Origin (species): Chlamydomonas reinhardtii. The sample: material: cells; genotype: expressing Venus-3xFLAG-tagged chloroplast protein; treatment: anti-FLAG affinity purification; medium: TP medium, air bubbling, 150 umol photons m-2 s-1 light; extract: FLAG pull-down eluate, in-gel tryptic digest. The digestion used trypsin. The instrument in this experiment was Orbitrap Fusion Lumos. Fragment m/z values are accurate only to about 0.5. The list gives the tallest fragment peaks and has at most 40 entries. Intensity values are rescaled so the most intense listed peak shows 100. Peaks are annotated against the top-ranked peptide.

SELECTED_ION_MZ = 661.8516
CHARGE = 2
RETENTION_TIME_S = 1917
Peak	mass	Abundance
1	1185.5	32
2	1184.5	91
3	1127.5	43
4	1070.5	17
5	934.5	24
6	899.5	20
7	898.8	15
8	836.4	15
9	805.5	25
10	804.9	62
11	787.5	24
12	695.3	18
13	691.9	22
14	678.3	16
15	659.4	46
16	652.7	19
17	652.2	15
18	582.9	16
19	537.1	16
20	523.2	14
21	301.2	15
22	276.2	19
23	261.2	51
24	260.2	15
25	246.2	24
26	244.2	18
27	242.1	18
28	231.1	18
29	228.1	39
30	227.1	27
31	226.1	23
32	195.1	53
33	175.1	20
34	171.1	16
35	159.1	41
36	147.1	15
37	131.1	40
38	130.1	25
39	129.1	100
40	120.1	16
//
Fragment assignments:
- 147.1: y1
- 261.2: y2
- 659.4: y6
- 787.5: y7
- 934.5: y8
- 582.9: y10^2
- 159.1: b2
- 260.2: b3
- 836.4: b8
- 129.1: y1-H2O
- 244.2: y2-NH3
- 242.1: b3-H2O
- 131.1: a2
- 652.7: parent-H2O^2
- 120.1: Imm-F
Best match: SATEFKGDLLNK (0.99)
PTMs: none | Mass error: +0.7 ppm | Backbone bonds with an ion: 8 of 11